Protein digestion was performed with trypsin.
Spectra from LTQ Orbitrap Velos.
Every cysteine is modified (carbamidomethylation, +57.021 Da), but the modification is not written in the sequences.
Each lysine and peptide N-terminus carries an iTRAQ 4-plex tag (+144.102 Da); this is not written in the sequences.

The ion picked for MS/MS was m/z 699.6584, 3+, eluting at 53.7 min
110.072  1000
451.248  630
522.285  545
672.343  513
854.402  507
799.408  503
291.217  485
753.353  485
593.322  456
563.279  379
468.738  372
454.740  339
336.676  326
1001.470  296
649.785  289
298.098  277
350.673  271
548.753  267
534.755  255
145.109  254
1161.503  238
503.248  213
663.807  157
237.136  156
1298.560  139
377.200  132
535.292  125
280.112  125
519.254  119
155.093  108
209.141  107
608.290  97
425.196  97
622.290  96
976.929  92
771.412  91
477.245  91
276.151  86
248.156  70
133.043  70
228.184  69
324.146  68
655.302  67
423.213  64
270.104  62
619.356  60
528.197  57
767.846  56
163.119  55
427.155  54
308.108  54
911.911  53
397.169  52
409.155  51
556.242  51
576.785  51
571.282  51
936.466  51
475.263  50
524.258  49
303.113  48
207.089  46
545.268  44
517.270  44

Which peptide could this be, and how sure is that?
- MTWHVHCFTCAACK, 99%

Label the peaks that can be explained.
110.072	immonium H
133.043	immonium C(cam)
145.109	cleaved tag
209.141	internal HV-CO
237.136	internal HV
248.156	a1
270.104	internal HC-CO
276.151	b1
280.112	internal CF-CO
291.217	y1
298.098	internal HC
303.113	internal CAA
308.108	internal CF
324.146	internal WH
350.673	b4++
377.200	b2
397.169	internal VHC
409.155	internal CFT
423.213	internal WHV
425.196	internal TWH
451.248	y2
468.738	b6++
522.285	y3
524.258	internal TWHV
545.268	b3-H2O
548.753	b7++
563.279	b3
593.322	y4
622.290	b8++
649.785	y9++
663.807	b9-H2O++
753.353	y5
767.846	y11++
771.412	a5
799.408	b5
854.402	y6
936.466	b6
1001.470	y7
1161.503	y8
1298.560	y9

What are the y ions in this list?
y1, y2, y3, y4, y5, y6, y7, y8, y9 and y11.

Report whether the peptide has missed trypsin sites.
No, none.